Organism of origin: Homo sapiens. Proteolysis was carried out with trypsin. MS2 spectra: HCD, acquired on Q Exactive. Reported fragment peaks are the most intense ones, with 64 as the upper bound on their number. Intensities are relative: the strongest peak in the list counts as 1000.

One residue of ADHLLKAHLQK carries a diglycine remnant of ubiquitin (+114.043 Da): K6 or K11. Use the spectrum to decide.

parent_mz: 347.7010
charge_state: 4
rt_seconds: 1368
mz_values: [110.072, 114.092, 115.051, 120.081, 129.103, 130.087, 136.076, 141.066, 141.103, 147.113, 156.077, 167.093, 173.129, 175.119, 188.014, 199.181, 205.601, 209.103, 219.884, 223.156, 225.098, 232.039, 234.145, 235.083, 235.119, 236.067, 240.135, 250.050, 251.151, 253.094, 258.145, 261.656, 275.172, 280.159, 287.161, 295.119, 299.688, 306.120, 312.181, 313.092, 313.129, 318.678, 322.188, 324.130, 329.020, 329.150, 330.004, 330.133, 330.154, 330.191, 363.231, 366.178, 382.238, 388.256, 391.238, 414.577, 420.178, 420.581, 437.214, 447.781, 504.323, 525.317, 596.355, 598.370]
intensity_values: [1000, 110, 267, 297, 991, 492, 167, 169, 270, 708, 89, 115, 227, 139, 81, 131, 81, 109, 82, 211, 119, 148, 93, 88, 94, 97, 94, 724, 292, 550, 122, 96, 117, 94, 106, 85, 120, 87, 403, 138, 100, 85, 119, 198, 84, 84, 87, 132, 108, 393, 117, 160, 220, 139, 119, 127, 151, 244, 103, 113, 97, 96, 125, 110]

The peptide is ADHLLK(gg)AHLQK, with the modification on K6. y1 at 147.113, y3 at 388.256 and y5 at 596.355: consistent with K6, not with K11.

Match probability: 0.99
Peak assignments:
147.113  y1
275.172  y2
388.256  y3
525.317  y4
596.355  y5
324.130  b3
437.214  b4
129.103  y1-H2O
130.087  y1-NH3
258.145  y2-NH3
306.120  b3-H2O
322.188  internal AHL
366.178  internal DHL
110.072  Imm-H